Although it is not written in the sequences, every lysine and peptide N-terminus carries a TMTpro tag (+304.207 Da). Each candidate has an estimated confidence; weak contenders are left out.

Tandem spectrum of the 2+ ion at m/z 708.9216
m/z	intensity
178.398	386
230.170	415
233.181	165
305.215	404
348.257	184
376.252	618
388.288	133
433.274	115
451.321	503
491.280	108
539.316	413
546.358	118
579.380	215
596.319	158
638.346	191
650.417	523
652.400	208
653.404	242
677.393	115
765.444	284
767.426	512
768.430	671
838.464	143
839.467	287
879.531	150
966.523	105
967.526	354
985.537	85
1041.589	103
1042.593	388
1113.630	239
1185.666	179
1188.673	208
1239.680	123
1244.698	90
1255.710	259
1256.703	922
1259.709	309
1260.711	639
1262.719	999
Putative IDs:
* AYIDAQK	99%
PTMs: only the fixed ones | Elemental formula: C52[13C]14H107N11[15N]4O18 | Theoretical neutral mass: 1415.8270 Da | Error: +1.2 ppm | Share of listed intensity explained: 34% | Protein: Protein YAE1 (YAE1, P47118) | Precursor neutral mass: 1415.829 Da
Fragment ions:
m/z 305.215: tag ion
m/z 348.257: a(1)
m/z 376.252: b(1)
m/z 451.321: y(1)
m/z 539.316: b(2)
m/z 579.380: y(2)
m/z 650.417: y(3)
m/z 652.400: b(3)
m/z 765.444: y(4)
m/z 767.426: b(4)
m/z 838.464: b(5)
m/z 966.523: b(6)
m/z 1041.589: y(6)

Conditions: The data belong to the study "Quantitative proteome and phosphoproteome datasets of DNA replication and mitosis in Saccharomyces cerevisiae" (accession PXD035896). Sample species: Saccharomyces cerevisiae. The sample: strain: W303; material: cells; genotype: wild type; medium: YEPD (yeast extract, peptone, glucose); method: TMT isobaric labelling. Digestion protease: trypsin. Peptides were fragmented with HCD.